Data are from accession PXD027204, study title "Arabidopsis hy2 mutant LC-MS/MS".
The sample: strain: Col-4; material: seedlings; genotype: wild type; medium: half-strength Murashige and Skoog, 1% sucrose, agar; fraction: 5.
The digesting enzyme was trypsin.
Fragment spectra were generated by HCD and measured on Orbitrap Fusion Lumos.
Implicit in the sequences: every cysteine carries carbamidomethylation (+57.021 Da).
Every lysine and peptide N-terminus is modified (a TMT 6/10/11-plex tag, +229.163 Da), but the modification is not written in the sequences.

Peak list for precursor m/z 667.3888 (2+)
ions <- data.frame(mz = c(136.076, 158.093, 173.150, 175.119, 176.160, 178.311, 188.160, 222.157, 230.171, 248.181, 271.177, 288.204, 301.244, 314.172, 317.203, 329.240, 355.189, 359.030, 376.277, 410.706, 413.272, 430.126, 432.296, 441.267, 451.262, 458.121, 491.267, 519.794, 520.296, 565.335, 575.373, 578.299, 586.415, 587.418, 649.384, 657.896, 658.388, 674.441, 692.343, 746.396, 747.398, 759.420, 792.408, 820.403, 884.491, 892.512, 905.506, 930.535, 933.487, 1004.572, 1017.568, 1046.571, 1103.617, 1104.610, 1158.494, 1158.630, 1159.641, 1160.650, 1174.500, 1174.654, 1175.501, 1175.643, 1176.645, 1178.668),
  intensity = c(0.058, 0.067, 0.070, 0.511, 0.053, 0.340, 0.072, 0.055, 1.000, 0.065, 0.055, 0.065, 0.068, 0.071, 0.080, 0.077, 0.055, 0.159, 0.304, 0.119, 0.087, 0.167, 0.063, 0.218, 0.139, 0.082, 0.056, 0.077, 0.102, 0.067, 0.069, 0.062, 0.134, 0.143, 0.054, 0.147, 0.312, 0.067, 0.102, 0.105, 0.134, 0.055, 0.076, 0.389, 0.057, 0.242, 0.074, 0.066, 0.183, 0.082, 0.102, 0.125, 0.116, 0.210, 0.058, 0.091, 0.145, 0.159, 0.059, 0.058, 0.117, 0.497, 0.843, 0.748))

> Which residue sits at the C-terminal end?
Arginine, i.e. R.

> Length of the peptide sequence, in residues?
10 amino acid residues.

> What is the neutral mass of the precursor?
1332.763 Da, the result of (m/z minus 1.00728) times 2.

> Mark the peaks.
175.12 = y1 +R; 288.20 = y2 +L; 930.54 = y8; 1017.57 = y9 +S; 317.20 = b1 +S; 491.27 = b3 +SS; 578.30 = b4 +S; 692.34 = b5 +N; 820.40 = b6 +Q; 933.49 = b7 +I; 1046.57 = b8 +L; 158.09 = y1-NH3; 271.18 = y2-NH3; 792.41 = a6; 658.39 = p-H2O^2+; 230.17 = cleaved tag

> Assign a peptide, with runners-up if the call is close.
SSSSNQILLR
Chance of being right: 99%

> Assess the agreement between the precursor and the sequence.
A theoretical m/z of 667.3855 puts the error at +5.0 ppm.